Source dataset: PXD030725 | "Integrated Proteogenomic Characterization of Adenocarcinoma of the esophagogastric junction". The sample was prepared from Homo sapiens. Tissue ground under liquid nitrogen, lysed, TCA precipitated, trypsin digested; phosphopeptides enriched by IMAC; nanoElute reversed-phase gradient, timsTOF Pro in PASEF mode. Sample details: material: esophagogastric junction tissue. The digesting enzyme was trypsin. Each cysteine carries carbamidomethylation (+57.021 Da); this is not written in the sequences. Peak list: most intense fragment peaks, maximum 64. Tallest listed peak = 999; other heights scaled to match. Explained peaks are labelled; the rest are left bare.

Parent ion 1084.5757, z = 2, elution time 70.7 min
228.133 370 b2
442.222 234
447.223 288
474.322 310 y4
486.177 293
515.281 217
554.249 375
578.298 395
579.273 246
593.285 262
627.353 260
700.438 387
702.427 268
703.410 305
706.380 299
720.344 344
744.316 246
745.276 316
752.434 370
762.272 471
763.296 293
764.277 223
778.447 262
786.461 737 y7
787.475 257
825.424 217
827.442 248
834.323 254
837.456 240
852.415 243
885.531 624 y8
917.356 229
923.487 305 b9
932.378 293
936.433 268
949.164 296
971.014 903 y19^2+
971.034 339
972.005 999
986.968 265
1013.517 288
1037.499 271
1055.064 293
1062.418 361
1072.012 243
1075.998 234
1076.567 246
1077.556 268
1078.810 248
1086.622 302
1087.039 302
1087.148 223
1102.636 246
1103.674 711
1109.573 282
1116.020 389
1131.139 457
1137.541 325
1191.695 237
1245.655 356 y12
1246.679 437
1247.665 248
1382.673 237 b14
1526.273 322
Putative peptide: NLPAAIEDVSGDTVPQSILTK
Match confidence: weak, 60%
Alternatives: none of these (weak, 40%)
Precursor neutral mass: 2167.137 Da